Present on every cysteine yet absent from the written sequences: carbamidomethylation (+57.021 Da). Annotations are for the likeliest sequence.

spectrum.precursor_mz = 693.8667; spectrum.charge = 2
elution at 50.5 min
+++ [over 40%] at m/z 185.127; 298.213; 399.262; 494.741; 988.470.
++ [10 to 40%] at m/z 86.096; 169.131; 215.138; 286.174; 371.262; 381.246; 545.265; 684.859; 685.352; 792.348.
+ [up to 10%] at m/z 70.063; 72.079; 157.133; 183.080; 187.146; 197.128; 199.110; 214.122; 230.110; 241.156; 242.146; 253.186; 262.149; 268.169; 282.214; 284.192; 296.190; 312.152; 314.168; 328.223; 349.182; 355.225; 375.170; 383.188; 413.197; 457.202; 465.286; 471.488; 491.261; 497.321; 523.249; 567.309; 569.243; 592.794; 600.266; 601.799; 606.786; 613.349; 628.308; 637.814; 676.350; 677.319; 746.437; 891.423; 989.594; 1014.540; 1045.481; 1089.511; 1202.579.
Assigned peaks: 262.15 y(2); 349.18 y(3); 491.26 y(5); 677.32 y(7); 792.35 y(8); 891.42 y(9); 988.47 y(10); 494.74 y(10)^2; 1089.51 y(11); 545.27 y(11)^2; 1202.58 y(12); 601.80 y(12)^2; 185.13 b(2); 298.21 b(3); 399.26 b(4); 592.79 y(12)-H2O^2; 628.31 y(13)-H2O^2; 381.25 b(4)-H2O; 157.13 a(2); 684.86 precursor-H2O^2; 685.35 precursor-NH3^2; 187.15 internal-LT-CO; 197.13 internal-PV; 199.11 internal-TP; 215.14 internal-LT; 286.17 internal-ALT; 70.06 imm. P; 72.08 imm. V; 86.10 imm. L/I
Sequence: LALTPVDADAASSR
Est. probability: 0.99
Molecular formula: C58H99N17O22
Monoisotopic mass: 1385.7151 Da
Mass error: +2.7 ppm
Matched intensity: 80%
Cleavages seen: 9 of 13
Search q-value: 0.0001
Neutral mass: 1385.719 Da

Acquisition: Biological source: Haloferax mediterranei ATCC 33500. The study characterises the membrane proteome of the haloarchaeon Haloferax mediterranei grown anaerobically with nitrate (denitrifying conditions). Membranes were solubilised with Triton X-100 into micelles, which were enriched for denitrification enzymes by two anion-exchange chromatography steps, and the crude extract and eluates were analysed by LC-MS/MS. Proteins were subjected to digestion with trypsin. The experiment used CID for fragmentation.